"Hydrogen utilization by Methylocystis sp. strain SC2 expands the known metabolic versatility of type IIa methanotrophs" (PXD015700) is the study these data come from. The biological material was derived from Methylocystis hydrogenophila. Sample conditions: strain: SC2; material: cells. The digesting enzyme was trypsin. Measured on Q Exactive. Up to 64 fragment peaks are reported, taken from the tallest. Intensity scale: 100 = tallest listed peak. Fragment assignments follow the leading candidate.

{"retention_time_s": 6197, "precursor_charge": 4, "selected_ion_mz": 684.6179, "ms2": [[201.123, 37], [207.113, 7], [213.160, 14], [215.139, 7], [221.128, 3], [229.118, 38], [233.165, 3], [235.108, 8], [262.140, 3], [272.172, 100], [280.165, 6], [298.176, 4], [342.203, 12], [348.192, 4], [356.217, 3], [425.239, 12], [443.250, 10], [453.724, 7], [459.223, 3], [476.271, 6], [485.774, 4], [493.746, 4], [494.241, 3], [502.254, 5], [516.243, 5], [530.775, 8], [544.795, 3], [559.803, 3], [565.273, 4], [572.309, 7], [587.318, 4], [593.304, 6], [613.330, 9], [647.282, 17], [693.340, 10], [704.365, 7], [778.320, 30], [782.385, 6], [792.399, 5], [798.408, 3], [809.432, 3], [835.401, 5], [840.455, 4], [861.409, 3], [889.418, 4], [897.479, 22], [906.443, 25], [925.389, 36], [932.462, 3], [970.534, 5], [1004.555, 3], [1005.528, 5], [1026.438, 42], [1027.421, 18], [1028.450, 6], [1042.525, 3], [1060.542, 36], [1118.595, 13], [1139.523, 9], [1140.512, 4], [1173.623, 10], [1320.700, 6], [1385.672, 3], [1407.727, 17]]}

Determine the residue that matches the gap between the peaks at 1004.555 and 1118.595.
The step is 114.040; asparagine (N) has residue mass 114.043 and matches it.

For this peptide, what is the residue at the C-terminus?
That is lysine (K).

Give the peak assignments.
213.160 = b2; 262.140 = y2; 280.165 = internal PIS-H2O; 298.176 = internal PIS; 348.192 = internal ISF; 476.271 = y4; 530.775 = y9++; 559.803 = b11++; 587.318 = y10++; 613.330 = y5; 704.365 = y12++; 809.432 = y14++; 840.455 = y7; 897.479 = y8; 1004.555 = b10; 1005.528 = b19++; 1042.525 = y9-H2O; 1060.542 = y9; 1118.595 = b11; 1173.623 = y10; 1320.700 = y11; 1407.727 = y12

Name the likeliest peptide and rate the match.
LVAGVAHELNNPISFIYGNIHTLDK
Certainty: near certain, 99%

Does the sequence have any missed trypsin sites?
No site was missed.

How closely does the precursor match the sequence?
The mass error is -0.6 ppm, as the calculated m/z is 684.6183.

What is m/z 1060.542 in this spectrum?
The ion observed at m/z 1060.542 is y9. It represents the last 9 residues (YGNIHTLDK), charge 1+.